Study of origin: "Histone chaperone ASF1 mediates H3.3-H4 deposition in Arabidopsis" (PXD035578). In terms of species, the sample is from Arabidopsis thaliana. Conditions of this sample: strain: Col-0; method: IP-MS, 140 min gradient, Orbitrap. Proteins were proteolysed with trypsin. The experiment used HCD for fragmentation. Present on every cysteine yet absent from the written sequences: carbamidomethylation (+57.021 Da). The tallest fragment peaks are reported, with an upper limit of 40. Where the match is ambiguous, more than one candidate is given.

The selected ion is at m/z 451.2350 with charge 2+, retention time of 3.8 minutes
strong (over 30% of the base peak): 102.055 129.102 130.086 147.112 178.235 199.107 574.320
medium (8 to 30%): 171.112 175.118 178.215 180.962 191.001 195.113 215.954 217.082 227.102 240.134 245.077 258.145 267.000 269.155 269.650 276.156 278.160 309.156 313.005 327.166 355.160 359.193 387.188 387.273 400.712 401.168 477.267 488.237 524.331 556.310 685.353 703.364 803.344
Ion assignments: y1 147.112, y4 477.267, y5 574.320, y6 703.364, y7²⁺ 400.712, b2 199.107, y1-H2O 129.102, y1-NH3 130.086, y3-NH3 359.193, y5-H2O 556.310, y6-H2O 685.353, a2 171.112, internal PTQ-H2O 309.156, internal PTQ 327.166, E immonium 102.055
Possible peptides:
  TPEPTQTK, 0.99
Elemental formula: C38H64N10O15; Monoisotopic mass: 900.4553 Da; Mass error: +0.2 ppm; Share of listed intensity explained: 54%; Bond coverage: 5 of 7; Precursor neutral mass: 900.455 Da; Residues the ladder does not order: T5-T7